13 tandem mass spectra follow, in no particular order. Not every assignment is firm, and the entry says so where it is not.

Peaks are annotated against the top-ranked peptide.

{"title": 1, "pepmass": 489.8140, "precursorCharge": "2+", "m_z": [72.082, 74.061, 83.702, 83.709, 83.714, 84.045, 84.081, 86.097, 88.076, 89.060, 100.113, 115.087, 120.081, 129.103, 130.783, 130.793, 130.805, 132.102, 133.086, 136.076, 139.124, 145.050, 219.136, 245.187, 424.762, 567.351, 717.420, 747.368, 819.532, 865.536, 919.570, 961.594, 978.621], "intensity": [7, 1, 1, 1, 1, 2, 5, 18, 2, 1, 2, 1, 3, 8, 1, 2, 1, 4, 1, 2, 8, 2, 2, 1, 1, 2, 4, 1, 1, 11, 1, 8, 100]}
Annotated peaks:
978.621,p+
86.097,immonium L/I
72.082,immonium V
132.102,y1+
717.420,b7-NH3+
567.351,y6+
245.187,y2+
Best candidate: RVRPPGALL (very likely, 90%)
Chemical formula: C44H79N15O10
Matched intensity: 65%

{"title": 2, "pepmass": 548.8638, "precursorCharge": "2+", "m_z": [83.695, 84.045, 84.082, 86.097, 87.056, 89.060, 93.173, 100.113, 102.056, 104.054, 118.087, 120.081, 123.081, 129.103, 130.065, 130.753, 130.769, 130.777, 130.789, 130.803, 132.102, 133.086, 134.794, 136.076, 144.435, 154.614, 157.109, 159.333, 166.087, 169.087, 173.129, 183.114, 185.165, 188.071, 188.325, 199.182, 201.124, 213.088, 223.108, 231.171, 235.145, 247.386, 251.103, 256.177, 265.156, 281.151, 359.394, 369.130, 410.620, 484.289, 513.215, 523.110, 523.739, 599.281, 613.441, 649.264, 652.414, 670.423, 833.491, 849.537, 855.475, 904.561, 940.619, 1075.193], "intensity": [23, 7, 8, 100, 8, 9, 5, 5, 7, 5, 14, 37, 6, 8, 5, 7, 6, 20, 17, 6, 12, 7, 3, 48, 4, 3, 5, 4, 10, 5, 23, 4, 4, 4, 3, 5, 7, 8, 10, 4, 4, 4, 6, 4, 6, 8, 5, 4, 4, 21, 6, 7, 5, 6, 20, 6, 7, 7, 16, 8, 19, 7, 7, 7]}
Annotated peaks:
86.097,immonium L/I
484.289,b4+
613.441,y5+
132.102,y1+
849.537,b7-NH3+
940.619,y8+
231.171,y2+
256.177,b2+
Best candidate: RVIDLLRVI (near certain, 99%)
Chemical formula: C50H93N15O12
Matched intensity: 26%

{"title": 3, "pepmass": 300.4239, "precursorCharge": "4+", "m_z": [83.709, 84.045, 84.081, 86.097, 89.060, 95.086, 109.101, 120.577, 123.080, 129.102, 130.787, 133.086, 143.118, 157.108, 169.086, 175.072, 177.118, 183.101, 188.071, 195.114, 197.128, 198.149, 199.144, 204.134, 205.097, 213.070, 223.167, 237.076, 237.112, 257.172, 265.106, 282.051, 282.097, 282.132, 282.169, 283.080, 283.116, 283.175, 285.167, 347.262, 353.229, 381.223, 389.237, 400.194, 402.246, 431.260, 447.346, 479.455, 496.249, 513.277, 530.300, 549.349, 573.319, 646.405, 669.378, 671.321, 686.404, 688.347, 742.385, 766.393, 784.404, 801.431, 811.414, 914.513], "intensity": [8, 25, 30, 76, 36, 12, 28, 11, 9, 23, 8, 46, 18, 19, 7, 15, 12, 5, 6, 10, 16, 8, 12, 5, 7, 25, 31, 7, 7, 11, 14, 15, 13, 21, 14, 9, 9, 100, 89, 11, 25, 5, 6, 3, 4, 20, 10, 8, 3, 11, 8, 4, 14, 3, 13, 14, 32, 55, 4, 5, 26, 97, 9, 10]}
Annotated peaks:
801.431,y6+
285.167,b2+
86.097,immonium L/I
686.404,y5+
784.404,y6-NH3+
84.045,immonium Q-NH3
669.378,b5+
257.172,a2+
513.277,b4+
914.513,y7+
530.300,y4+
381.223,b3-NH3+
402.246,y3+
496.249,b4-NH3+
400.194,internal DRQ
Best candidate: RQIDRQNRL (near certain, 99%)
Chemical formula: C48H87N21O15
Matched intensity: 34%

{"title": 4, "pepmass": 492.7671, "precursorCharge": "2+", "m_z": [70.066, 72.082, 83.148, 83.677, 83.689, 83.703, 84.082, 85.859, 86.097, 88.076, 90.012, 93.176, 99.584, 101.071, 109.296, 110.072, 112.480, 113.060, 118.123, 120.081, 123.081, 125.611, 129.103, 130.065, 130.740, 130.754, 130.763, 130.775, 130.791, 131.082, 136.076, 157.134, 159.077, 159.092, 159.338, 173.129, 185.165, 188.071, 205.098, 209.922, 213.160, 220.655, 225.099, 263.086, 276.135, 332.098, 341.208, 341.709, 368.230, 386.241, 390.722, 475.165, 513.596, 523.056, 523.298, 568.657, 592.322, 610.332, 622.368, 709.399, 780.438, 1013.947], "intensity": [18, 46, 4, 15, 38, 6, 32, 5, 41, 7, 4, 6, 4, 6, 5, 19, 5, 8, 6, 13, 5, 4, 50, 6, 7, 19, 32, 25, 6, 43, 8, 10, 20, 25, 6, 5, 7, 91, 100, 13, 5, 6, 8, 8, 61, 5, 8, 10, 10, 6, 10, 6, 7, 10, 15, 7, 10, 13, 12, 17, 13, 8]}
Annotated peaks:
205.098,y1+
276.135,y2+
72.082,immonium V
131.082,a2+
84.082,immonium K-NH3
159.092,immonium W
159.077,b2+
110.072,immonium H
709.399,b7+
523.298,b5+
780.438,b8+
610.332,b6+
390.722,b8++
592.322,b6-H2O+
368.230,b4-H2O+
386.241,b4+
Best candidate: SAKVHSVAW (near certain, 99%)
Chemical formula: C45H69N13O12
Matched intensity: 43%

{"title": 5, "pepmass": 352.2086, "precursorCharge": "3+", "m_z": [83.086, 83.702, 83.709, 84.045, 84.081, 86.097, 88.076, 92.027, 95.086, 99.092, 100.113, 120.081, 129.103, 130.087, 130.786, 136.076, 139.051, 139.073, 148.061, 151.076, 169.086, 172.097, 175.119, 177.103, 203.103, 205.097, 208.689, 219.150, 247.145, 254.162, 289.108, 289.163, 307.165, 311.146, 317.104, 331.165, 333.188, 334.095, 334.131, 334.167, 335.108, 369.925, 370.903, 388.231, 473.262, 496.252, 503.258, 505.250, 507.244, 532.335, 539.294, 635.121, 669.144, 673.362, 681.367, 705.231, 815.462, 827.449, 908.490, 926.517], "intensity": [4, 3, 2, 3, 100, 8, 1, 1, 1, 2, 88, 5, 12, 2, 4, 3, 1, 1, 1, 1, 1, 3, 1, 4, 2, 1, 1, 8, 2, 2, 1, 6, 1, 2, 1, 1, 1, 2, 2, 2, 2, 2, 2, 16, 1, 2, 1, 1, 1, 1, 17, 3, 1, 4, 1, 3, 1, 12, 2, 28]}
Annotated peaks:
84.081,immonium K-NH3
926.517,y8+
388.231,y3+
86.097,immonium L/I
673.362,y6+
908.490,y8-H2O+
503.258,y4+
Best candidate: KPRGIDNRV (very likely, 90%)
Chemical formula: C44H79N17O13
Matched intensity: 40%

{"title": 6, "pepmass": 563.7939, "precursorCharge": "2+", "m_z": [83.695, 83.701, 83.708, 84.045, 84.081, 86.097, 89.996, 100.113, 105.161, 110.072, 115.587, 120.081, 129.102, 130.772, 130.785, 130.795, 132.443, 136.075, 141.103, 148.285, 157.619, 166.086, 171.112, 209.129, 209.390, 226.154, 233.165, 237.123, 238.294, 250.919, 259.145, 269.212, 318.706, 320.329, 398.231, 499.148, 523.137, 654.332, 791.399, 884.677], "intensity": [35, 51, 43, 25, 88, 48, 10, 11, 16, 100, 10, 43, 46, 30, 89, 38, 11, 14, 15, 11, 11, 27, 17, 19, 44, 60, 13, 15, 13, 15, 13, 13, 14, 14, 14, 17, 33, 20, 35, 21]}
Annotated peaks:
110.072,immonium H
84.081,immonium K-NH3
226.154,b2+
120.081,immonium F
791.399,b7+
166.086,y1+
654.332,b6+
209.129,b2-NH3+
237.123,y2+
Best candidate: KPHSGFHVAF (near certain, 99%)
Chemical formula: C54H75N15O12
Matched intensity: 35%

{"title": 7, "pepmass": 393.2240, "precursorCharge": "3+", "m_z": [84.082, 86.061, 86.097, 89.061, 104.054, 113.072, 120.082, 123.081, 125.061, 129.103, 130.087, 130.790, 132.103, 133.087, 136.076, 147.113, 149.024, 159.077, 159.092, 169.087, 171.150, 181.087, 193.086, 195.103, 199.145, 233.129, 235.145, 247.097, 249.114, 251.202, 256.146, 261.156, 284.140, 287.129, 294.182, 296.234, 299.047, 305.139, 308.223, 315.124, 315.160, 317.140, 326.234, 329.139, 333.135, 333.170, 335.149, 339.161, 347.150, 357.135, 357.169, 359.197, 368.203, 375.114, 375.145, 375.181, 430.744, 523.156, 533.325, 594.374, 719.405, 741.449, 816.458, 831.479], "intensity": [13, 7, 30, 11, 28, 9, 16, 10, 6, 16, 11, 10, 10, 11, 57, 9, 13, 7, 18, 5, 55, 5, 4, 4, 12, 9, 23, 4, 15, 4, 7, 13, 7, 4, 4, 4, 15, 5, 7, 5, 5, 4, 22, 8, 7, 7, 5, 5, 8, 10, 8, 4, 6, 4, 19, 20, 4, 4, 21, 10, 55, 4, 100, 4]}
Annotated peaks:
816.458,y6+
136.076,immonium Y
719.405,y5+
171.150,a2+
104.054,immonium M
533.325,y4+
159.092,immonium W
84.082,immonium K-NH3
199.145,b2+
256.146,internal PW-CO
284.140,internal PW
Best candidate: VVYPWMRKV (near certain, 98%)
Chemical formula: C57H88N14O11S
Matched intensity: 44%

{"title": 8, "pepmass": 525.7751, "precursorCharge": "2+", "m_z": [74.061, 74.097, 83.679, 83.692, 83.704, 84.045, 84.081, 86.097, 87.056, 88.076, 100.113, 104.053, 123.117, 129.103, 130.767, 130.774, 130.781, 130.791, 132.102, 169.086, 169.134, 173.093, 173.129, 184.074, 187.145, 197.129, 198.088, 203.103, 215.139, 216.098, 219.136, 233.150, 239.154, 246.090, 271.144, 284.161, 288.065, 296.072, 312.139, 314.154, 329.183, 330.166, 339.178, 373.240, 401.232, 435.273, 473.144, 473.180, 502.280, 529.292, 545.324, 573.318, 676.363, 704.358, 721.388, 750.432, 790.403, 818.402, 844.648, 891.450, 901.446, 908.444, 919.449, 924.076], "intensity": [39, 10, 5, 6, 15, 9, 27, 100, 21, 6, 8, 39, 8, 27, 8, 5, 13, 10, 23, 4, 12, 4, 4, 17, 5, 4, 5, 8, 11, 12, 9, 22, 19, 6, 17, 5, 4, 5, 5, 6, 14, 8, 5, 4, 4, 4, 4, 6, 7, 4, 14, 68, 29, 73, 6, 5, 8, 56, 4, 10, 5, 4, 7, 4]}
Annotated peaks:
86.097,immonium L/I
704.358,b6+
573.318,b5+
818.402,b7+
74.061,immonium T
104.053,immonium M
676.363,a6+
132.102,y1+
233.150,y2+
87.056,immonium N
329.183,y3-H2O+
545.324,a5+
216.098,internal NT
215.139,y2-H2O+
891.450,a8+
790.403,a7+
330.166,y3-NH3+
919.449,b8+
502.280,b4+
246.090,internal MN
198.088,internal NT-H2O
901.446,b8-H2O+
173.093,internal TA
373.240,a3+
401.232,b3+
Best candidate: RMITAMNTI (near certain, 99%)
Chemical formula: C43H79N13O13S2
Matched intensity: 64%

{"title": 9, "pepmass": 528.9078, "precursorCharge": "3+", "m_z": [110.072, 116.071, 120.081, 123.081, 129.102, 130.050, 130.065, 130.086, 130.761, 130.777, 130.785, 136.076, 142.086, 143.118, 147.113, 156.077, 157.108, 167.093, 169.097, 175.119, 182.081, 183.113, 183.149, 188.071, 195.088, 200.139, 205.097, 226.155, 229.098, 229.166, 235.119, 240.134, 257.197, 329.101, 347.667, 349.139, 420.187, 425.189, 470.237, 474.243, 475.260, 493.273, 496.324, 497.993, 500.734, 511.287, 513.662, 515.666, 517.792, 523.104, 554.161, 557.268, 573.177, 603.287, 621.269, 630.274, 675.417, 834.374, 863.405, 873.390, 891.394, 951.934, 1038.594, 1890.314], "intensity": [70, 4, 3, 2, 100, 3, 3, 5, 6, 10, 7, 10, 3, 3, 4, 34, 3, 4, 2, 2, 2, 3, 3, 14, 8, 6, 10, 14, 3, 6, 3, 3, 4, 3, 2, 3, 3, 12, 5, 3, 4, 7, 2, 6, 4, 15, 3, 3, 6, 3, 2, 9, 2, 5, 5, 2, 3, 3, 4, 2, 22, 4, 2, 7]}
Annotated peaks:
110.072,immonium H
156.077,y1+
891.394,b9+
136.076,immonium Y
557.268,y6+
195.088,y2-H2O+
621.269,b13-H2O++
603.287,b5+
470.237,y5+
863.405,a9+
474.243,b4+
834.374,b8+
347.667,y7++
873.390,b9-H2O+
630.274,b13++
Best candidate: RGPYESGSGHSSGLGH (near certain, 99%)
Chemical formula: C65H97N23O24
Matched intensity: 36%

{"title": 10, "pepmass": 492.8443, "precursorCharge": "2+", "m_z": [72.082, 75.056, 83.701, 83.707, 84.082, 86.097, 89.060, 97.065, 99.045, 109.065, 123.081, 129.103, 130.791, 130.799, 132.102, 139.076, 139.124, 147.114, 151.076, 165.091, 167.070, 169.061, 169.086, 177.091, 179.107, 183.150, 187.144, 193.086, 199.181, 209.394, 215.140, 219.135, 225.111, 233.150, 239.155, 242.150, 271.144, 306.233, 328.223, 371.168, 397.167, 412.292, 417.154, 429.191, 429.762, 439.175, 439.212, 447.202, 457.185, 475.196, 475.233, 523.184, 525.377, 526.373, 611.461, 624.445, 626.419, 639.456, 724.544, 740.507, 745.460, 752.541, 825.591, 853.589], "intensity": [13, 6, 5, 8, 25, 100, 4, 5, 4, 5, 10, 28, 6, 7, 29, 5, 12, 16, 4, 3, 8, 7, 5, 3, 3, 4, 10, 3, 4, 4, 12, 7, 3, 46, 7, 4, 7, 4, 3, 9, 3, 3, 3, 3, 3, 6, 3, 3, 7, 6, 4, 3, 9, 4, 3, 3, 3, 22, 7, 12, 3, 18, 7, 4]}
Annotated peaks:
86.097,immonium L/I
233.150,y2+
132.102,y1+
84.082,immonium K-NH3
639.456,b6+
752.541,b7+
72.082,immonium V
215.140,y2-H2O+
724.544,a7+
825.591,a8+
526.373,b5+
853.589,b8+
412.292,internal KGLI
611.461,a6+
328.223,y3-H2O+
Best candidate: KVKGLILTL (near certain, 99%)
Chemical formula: C47H89N11O11
Matched intensity: 50%

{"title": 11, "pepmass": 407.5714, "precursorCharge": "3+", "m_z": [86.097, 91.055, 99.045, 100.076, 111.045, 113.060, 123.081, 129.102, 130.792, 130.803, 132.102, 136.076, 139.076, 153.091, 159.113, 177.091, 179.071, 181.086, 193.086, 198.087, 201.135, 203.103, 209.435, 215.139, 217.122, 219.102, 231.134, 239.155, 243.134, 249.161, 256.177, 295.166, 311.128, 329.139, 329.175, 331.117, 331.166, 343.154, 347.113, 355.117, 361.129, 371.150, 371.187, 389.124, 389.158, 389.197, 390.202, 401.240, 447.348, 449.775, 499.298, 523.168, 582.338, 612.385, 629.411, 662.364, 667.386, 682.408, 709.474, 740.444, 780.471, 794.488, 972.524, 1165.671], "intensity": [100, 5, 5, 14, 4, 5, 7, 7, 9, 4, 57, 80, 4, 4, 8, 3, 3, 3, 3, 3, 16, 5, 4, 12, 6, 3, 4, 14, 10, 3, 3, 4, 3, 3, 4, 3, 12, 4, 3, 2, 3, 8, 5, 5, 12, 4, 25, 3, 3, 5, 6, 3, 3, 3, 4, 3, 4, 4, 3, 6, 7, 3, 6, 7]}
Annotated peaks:
86.097,immonium L/I
136.076,immonium Y
132.102,y1+
499.298,b4+
740.444,b6+
295.166,y2+
612.385,b5+
256.177,b2+
Best candidate: RVKDIQSVYL (near certain, 99%)
Chemical formula: C55H93N15O16
Matched intensity: 45%

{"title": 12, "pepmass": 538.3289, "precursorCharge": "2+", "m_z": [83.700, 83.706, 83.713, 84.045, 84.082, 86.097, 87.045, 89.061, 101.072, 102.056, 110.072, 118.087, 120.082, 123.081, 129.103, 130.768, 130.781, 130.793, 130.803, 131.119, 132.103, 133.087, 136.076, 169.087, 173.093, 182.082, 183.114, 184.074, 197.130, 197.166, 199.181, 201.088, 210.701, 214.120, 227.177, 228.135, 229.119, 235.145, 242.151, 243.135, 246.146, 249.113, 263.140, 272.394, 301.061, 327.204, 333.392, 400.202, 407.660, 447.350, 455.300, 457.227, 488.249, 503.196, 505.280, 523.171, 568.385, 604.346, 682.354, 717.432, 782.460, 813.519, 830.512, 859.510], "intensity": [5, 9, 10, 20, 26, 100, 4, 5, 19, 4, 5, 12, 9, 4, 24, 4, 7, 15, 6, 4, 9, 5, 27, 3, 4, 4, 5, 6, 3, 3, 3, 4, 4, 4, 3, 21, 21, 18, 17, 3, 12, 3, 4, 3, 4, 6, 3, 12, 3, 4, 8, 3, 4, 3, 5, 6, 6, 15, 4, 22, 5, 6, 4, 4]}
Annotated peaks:
86.097,immonium L/I
136.076,immonium Y
84.082,immonium K-NH3
717.432,b6+
228.135,y2-H2O+
229.119,y2-NH3+
84.045,immonium Q-NH3
101.072,immonium Q
235.145,a2+
242.151,internal LQ
604.346,b5+
118.087,y1+
246.146,y2+
455.300,internal KNVI
327.204,internal NVI
813.519,y7+
505.280,b4+
830.512,b7+
488.249,b4-NH3+
214.120,internal NV
263.140,b2+
199.181,internal IL-CO
227.177,internal IL
Best candidate: VYKNVILQV (near certain, 99%)
Chemical formula: C51H86N12O13
Matched intensity: 62%

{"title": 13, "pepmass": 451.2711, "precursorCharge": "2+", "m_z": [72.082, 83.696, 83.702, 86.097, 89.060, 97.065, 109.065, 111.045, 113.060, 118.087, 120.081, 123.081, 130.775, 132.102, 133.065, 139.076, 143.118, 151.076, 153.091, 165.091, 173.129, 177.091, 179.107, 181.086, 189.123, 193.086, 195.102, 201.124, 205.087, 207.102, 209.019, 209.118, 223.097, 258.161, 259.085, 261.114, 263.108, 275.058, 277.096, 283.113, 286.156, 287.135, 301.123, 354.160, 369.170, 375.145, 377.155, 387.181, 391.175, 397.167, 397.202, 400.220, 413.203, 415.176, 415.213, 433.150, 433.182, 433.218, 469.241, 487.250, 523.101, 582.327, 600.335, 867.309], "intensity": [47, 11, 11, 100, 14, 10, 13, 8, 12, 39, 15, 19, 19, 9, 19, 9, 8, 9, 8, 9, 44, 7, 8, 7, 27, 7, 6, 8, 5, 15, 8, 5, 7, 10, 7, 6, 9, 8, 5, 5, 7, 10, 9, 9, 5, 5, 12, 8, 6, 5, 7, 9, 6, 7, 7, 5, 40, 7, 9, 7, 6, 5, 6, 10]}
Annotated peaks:
86.097,immonium L/I
72.082,immonium V
173.129,a2+
118.087,y1+
189.123,y2+
287.135,internal TAN
469.241,b5-H2O+
400.220,internal ITAN
201.124,b2+
487.250,b5+
600.335,b6+
582.327,b6-H2O+
Best candidate: SITANILAV (likely, 75%); or KSSPSILAV (long shot, 25%)
The evidence is split between these peptides.

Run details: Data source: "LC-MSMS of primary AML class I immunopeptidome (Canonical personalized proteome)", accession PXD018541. Biological source: Homo sapiens. The study sought tumor-specific antigens for an anti-leukemia vaccine by deep profiling of MHC class I-presented peptides from primary acute myeloid leukemia samples of 19 patients. Immunopeptidomes were searched against personalized canonical proteomes derived from each patient's RNA sequencing. One patient sample was expanded as a xenograft tumor in immunodeficient mice. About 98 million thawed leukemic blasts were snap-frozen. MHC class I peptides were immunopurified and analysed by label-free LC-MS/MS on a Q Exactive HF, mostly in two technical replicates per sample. Proteolytic digestion was not part of the sample preparation. Acquired on Q Exactive HF.